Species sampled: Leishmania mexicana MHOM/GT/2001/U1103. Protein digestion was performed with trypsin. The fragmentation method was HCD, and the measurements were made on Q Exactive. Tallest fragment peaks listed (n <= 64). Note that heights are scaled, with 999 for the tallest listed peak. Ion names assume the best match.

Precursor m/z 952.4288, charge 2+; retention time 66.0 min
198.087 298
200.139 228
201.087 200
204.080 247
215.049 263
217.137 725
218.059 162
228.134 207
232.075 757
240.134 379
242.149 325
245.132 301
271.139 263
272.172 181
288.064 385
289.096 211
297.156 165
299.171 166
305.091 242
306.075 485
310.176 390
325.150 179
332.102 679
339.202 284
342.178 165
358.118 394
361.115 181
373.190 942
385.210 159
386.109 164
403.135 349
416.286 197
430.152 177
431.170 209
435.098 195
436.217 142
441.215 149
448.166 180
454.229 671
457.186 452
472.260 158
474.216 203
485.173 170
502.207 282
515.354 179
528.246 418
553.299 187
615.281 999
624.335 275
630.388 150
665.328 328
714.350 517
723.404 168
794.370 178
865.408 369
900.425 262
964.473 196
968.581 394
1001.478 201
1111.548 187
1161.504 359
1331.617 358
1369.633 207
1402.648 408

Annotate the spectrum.
310.176 [y2], 441.215 [y3], 528.246 [y4], 615.281 [y5], 714.350 [y6], 900.425 [y7], 1001.478 [y8], 1161.504 [y9], 1331.617 [y11], 1402.648 [y12], 232.075 [b2], 289.096 [b3], 403.135 [b4], 502.207 [b5], 386.109 [b4-NH3], 204.080 [a2], 474.216 [a5], 228.134 [int(VAG)], 242.149 [int(AGL)], 271.139 [int(GNV)], 332.102 [int(C[+57.0215]GN)], 342.178 [int(GNVA)], 430.152 [int(C[+57.0215]TW-H2O)], 431.170 [int(C[+57.0215]GNV)], 448.166 [int(C[+57.0215]TW)]

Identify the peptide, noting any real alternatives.
AC[+57.0215]GNVAGLC[+57.0215]TWVSSMYK - 0.99